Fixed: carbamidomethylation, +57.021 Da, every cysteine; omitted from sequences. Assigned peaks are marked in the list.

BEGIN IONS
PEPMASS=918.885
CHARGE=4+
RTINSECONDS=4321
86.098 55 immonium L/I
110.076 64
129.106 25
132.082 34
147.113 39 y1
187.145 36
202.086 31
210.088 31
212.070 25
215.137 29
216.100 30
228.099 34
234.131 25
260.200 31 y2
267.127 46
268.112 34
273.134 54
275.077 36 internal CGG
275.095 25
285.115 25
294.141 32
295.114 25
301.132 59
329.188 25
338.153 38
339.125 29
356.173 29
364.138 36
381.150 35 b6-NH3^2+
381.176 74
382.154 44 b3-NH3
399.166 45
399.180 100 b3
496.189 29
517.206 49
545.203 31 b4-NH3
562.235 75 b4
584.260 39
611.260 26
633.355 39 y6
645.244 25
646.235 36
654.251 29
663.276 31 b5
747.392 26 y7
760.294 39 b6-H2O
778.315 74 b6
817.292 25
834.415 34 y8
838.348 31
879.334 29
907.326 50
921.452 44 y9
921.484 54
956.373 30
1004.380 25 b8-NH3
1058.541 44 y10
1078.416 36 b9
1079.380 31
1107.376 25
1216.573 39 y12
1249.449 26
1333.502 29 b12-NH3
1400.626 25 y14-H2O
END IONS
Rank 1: NFHYTDENGNGTTINCGGSTNSDGTHSSNGTNTLK (0.90)
Calculated monoisotopic mass: 3671.5415 Da | Intensity explained: 39% | Cleavages seen: 13 of 34 | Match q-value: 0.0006 | Observed mass: 3671.511 Da

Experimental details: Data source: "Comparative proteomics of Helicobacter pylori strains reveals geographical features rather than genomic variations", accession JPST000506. Experimental condition: organism: Helicobacter pylori. Digested with trypsin.